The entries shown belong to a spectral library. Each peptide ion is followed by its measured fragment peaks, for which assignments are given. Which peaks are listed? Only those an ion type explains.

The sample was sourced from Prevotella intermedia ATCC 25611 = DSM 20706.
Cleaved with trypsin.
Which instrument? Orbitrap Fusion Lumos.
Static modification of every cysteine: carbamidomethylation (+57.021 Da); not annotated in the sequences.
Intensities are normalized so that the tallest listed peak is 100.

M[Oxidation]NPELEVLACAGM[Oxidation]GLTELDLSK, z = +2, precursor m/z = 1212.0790
* 129.102;20 y1-H2O
* 147.112;14 y1
* 201.124;18 internal LS
* 227.103;69 internal PE
* 229.119;13 internal EV
* 234.145;43 y2
* 262.086;95 b2
* 340.187;72 internal PEL
* 342.111;25 b3-NH3
* 342.203;13 internal LEV
* 347.229;24 y3
* 359.138;22 b3
* 462.256;30 y4
* 469.230;100 internal PELE
* 471.155;26 b4-NH3
* 488.181;76 b4
* 568.297;42 internal PELEV
* 575.340;38 y5
* 584.237;25 b5-NH3
* 601.266;34 b5
* 686.367;14 y6-H2O
* 704.384;36 y6
* 713.281;28 b6-NH3
* 730.312;56 b6
* 805.431;66 y7
* 812.355;16 b7-NH3
* 829.375;40 b7
* 942.462;27 b8
* 975.535;43 y9
* 1013.503;14 b9
* 1115.595;41 y11-CH4SO
* 1179.592;38 y11
* 1186.630;20 y12-CH4SO
* 1250.631;24 y12
* 1346.661;46 y13-CH4SO
* 1410.663;45 y13
* 1417.698;50 y14-CH4SO
* 1464.665;15 y14-NH3
* 1481.694;43 y14
* 1530.781;47 y15-CH4SO
* 1594.780;42 y15
* 1693.862;25 y16
Certainty: near certain

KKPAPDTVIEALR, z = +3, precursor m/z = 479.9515
* 129.102;23 b2++
* 141.102;6 internal PA-CO
* 169.097;9 internal PA
* 173.128;7 internal TV-CO
* 175.119;20 y1
* 185.165;8 internal VI-CO
* 201.123;4 internal TV
* 213.087;8 internal PD
* 213.160;3 internal VI
* 215.139;4 internal IE-CO
* 243.133;5 internal IE
* 257.197;9 b2
* 271.176;5 y2-NH3
* 288.203;6 y2
* 296.124;5 internal PDT-H2O
* 301.186;4 y5++
* 314.135;4 internal PDT
* 314.171;6 internal IEA
* 319.187;4 b6++
* 359.240;26 y3
* 360.705;10 b7-H2O++
* 369.711;9 b7++
* 381.176;6 internal PAPD
* 419.245;5 b8++
* 470.271;10 y4-H2O
* 488.282;66 y4
* 498.276;4 y9-H2O++
* 584.340;3 y5-NH3
* 601.367;100 y5
* 637.367;5 b6
* 700.434;18 y6
* 720.404;10 b7-H2O
* 738.414;16 b7
* 801.482;8 y7
* 819.473;4 b8-H2O
* 837.482;14 b8
* 1013.561;4 y9
Certainty: near certain

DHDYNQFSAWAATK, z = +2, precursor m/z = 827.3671
* 110.071;10 imm(H)
* 120.080;3 imm(F)
* 129.102;14 y1-H2O
* 130.086;7 y1-NH3
* 147.113;18 y1
* 159.091;29 imm(W)
* 225.098;20 a2
* 230.150;8 y2-H2O
* 235.082;7 b2-H2O
* 243.109;5 internal NQ
* 248.160;30 y2
* 253.093;100 b2
* 258.123;6 internal AW
* 301.187;4 y3-H2O
* 319.197;26 y3
* 329.160;5 internal AWA
* 345.156;4 internal SAW
* 350.109;18 b3-H2O
* 368.120;64 b3
* 372.224;3 y4-H2O
* 390.234;28 y4
* 416.193;5 internal SAWA
* 495.191;5 b8-H2O++
* 503.188;6 a4
* 521.199;3 internal DYNQ
* 531.183;12 b4
* 576.314;19 y5
* 627.214;4 b5-H2O
* 645.226;14 b5
* 647.350;8 y6
* 668.266;3 b11++
* 734.383;15 y7
* 755.275;3 b6-H2O
* 756.261;5 b6-NH3
* 769.853;4 y13++
* 773.284;18 b6
* 818.361;4 parent-H2O++
* 818.857;6 parent-NH3++
* 881.450;14 y8
* 892.355;4 a7
* 903.329;4 b7-NH3
* 920.352;10 b7
* 989.373;7 b8-H2O
* 992.484;4 y9-NH3
* 1007.383;6 b8
* 1009.508;7 y9
* 1060.409;14 b9-H2O
* 1078.420;17 b9
* 1123.550;13 y10
* 1264.498;4 b10
* 1286.612;9 y11
* 1335.537;4 b11
* 1401.638;15 y12
Certainty: near certain

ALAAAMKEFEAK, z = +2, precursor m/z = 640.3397
* 120.081;17 imm(F)
* 129.102;82 y1-H2O
* 130.086;20 y1-NH3
* 143.081;9 internal AA
* 147.113;36 y1
* 157.133;87 a2
* 167.118;8 b2-H2O
* 185.128;100 b2
* 200.139;13 y2-H2O
* 201.123;8 y2-NH3
* 214.118;13 internal AAA
* 218.150;42 y2
* 256.165;61 b3
* 299.207;7 a4
* 327.202;21 b4
* 398.239;11 b5
* 477.241;11 y8++
* 494.261;16 y4
* 512.759;26 y9++
* 534.255;7 internal KEFE
* 548.278;39 y10++
* 604.820;14 y11++
* 605.291;9 y5-H2O
* 623.302;22 y5
* 751.396;31 y6
* 786.415;7 b8
* 882.436;34 y7
* 953.471;49 y8
* 1024.510;36 y9
* 1095.543;69 y10
Certainty: near certain

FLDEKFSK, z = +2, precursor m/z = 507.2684
* 84.044;3 imm(E-H2O)
* 84.080;14 imm(K-NH3)
* 86.096;28 imm(L/I)
* 101.107;2 imm(K)
* 102.055;2 imm(E)
* 120.080;100 imm(F)
* 129.102;42 y1-H2O
* 130.086;9 y1-NH3
* 147.113;20 y1
* 201.123;3 internal LD-CO
* 207.112;5 internal FS-CO
* 229.118;3 internal LD
* 233.165;63 a2
* 234.145;6 y2
* 235.107;3 internal FS
* 240.134;4 internal EK-H2O
* 258.145;4 internal EK
* 261.160;11 b2
* 355.161;3 internal DEK-H2O
* 363.202;3 y3-H2O
* 373.172;4 internal DEK
* 376.186;3 b3
* 377.191;5 y6++
* 381.213;14 y3
* 405.213;2 internal EKF
* 433.734;8 y7++
* 492.244;2 internal EKFS
* 509.307;9 y4
* 520.240;11 internal DEKF
* 620.340;3 y5-H2O
* 633.323;4 b5
* 638.351;13 y5
* 735.366;5 y6-H2O
* 753.377;58 y6
* 866.460;17 y7
Certainty: near certain